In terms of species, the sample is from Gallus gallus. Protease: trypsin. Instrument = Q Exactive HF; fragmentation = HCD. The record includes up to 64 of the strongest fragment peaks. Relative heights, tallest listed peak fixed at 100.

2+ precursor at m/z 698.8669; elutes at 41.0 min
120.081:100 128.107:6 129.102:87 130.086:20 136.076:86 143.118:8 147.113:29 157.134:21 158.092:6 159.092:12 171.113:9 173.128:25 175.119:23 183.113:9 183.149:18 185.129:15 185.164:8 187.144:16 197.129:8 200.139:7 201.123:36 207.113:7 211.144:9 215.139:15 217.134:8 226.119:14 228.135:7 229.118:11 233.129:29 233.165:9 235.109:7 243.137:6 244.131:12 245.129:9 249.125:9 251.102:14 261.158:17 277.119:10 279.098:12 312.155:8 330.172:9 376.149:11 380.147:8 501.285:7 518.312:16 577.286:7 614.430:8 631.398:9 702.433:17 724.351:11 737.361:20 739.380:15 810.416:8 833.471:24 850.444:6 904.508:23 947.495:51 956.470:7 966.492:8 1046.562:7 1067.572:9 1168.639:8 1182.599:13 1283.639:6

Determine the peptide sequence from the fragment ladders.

The neutral mass of the precursor (m/z 698.8669, 2+) is 1395.719 Da.

y series | from C-terminus | start H2O + H+ (19.018):
y1 175.119: +156.101 = R
y ion 518.312: +343.193 = a gap, not read here
y ion 631.398: +113.086 = L/I
y ion 702.433: +71.035 = A
y ion 833.471: +131.038 = M
y ion 904.508: +71.037 = A
y ion 1067.572: +163.064 = Y
y ion 1182.599: +115.027 = D
y ion 1283.639: +101.040 = T
Going from the last y ion to the whole peptide (MH+): 113.09 = L/I

These steps get as far as LTDYAMAL[gap 343.193]R, leaving the gaps open. Read L as L or I.

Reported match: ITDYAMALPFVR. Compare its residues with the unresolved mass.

343.193 = PFV (calculated 343.190)
Calculated mass 1395.722 Da; observed 1395.719 Da.

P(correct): 99%
Fragment annotation:
m/z 175.119: y1
m/z 518.312: y4
m/z 631.398: y5
m/z 702.433: y6
m/z 833.471: y7
m/z 904.508: y8
m/z 1067.572: y9
m/z 1182.599: y10
m/z 1283.639: y11
m/z 215.139: b2
m/z 158.092: y1-NH3
m/z 501.285: y4-NH3
m/z 197.129: b2-H2O
m/z 312.155: b3-H2O
m/z 187.144: a2
m/z 380.147: internal-TDY
m/z 120.081: imm F
m/z 136.076: imm Y